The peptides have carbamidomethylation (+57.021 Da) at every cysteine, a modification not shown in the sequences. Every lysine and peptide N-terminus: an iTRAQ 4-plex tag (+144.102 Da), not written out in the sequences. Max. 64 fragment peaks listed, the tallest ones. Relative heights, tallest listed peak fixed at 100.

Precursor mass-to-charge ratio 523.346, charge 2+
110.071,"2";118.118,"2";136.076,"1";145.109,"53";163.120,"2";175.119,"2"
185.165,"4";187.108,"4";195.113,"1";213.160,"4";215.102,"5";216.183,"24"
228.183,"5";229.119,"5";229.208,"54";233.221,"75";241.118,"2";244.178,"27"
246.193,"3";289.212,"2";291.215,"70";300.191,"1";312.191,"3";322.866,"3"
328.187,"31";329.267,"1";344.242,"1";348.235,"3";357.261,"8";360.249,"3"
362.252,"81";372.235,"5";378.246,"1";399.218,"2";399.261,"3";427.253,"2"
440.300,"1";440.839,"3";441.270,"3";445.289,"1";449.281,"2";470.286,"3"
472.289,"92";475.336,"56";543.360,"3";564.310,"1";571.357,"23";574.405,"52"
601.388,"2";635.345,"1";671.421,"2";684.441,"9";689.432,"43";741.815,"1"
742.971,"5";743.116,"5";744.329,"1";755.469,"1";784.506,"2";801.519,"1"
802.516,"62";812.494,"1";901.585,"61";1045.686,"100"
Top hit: VLDVLAK
Est. probability: 99%
Modifications: only the fixed ones | Calculated mass: 1044.6787 Da | Explained intensity: 74% | Observed mass: 1044.677 Da | Stretches of unproven order: none
Assignments: {"y(1) +K": 291.215, "y(2) +A": 362.252, "y(3) +L": 475.336, "y(4) +V": 574.405, "y(5) +D": 689.432, "y(6) +L": 802.516, "b(1) +V": 244.178, "b(2) +L": 357.261, "b(3) +D": 472.289, "b(4) +V": 571.357, "b(5) +L": 684.441, "y(2)-H2O": 344.242, "y(5)-H2O": 671.421, "y(6)-H2O": 784.506, "a(1)": 216.183, "a(2)": 329.267, "a(4)": 543.360, "prec": 1045.686, "internal-VL-CO": 185.165, "internal-DV-CO": 187.108, "internal-VL": 213.160, "internal-DV": 215.102, "internal-LD": 229.119, "internal-LDV": 328.187, "internal-LDVL": 441.270, "cleaved tag": 145.109}

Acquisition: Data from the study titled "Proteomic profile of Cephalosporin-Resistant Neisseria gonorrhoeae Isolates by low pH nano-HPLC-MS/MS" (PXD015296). Sample: Neisseria gonorrhoeae. Recorded for this sample: material: cells; medium: GC agar; time: 20 h growth; extract: whole-cell lysate, tryptic peptides; itraq channels: reference strain ATCC 49226 (114) and three cephalosporin-resistant clinical isolates (115, 116, 117). Enzyme: trypsin. Acquired on Q Exactive.